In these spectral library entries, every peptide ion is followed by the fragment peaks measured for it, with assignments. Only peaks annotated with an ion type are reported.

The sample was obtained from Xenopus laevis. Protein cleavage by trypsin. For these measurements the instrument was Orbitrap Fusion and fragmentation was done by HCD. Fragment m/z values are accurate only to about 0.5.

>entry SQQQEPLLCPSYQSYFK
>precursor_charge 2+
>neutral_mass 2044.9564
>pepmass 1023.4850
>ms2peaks
129.1  178 <y1-18>
147.1  93 <y1>
199.2  94 <b2-17>
216.1  395 <b2>
327.2  130 <b3-17>
344.1  258 <b3>
455.2  145 <b4-17>
457.2  94 <y3>
472.2  216 <b4>
544.2  125 <y4>
583.3  116 <b5-18>
601.3  289 <b5>
672.3  85 <y5>
1019.5  560 <y8>
1020.4  415 <y8 13C>
1122.5  453 <y9>
1235.5  226 <y10>
1236.5  202 <y10 13C>
1427.7  84 <y12-18>
1445.7  1000 <y12>
Probability: 99%

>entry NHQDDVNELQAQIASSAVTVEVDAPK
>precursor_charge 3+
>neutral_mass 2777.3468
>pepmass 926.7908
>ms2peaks
147.1  440 <y1>
244.1  425 <y2>
533.4  328 <b9^2+>
597.3  398 <b10^2+>
633.2  382 <b11^2+>
658.3  388 <y6>
709.3  359 <b6>
753.4  257 <b13^2+>
858.4  386 <y8>
952.3  1000 <b8>
953.3  517 <b8 13C>
957.4  539 <y9>
1028.4  260 <y10>
1065.3  651 <b9>
1066.4  392 <b9 13C>
1097.5  288 <y11-18>
1115.7  545 <y11>
1116.6  332 <y11 13C>
1202.5  670 <y12>
1203.6  468 <y12 13C>
1273.6  929 <y13>
1274.6  758 <y13 13C>
1386.8  304 <y14>
Probability: 99%